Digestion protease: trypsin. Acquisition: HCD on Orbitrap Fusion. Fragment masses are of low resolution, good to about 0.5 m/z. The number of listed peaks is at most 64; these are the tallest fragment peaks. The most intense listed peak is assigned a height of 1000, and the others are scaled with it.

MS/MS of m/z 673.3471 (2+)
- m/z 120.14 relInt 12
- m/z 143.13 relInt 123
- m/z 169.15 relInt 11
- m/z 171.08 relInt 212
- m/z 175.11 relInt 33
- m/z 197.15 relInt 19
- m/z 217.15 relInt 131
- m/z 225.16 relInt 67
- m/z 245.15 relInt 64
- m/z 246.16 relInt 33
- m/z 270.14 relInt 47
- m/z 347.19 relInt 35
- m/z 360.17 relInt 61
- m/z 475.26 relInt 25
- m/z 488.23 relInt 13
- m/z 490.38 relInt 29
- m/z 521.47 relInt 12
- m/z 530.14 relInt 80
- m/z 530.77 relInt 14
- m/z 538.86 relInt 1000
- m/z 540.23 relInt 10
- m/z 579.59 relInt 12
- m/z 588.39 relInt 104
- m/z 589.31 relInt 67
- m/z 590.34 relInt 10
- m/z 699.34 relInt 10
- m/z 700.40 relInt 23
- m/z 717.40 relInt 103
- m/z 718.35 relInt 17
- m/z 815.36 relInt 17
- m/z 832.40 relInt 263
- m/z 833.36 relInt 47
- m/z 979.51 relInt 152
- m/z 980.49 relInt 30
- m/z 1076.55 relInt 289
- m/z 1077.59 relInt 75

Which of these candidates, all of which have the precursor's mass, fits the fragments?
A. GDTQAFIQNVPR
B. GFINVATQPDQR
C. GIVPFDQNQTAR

C, i.e. GIVPFDQNQTAR. b and y ions matched: 1 for A, 2 for B and 14 for C.

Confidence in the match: 99%
Assignments: 175.11 (y(1)+) | 246.16 (y(2)+) | 347.19 (y(3)+) | 475.26 (y(4)+) | 589.31 (y(5)+) | 717.40 (y(6)+) | 832.40 (y(7)+) | 979.51 (y(8)+) | 490.38 (y(8)++) | 1076.55 (y(9)+) | 538.86 (y(9)++) | 588.39 (y(10)++) | 171.08 (b(2)+) | 270.14 (b(3)+) | 699.34 (y(6)-H2O+) | 700.40 (y(6)-NH3+) | 143.13 (a(2)+) | 120.14 (Imm-F) | 590.34 (y(5)+ 13C) | 718.35 (y(6)+ 13C) | 833.36 (y(7)+ 13C) | 980.49 (y(8)+ 13C) | 1077.59 (y(9)+ 13C)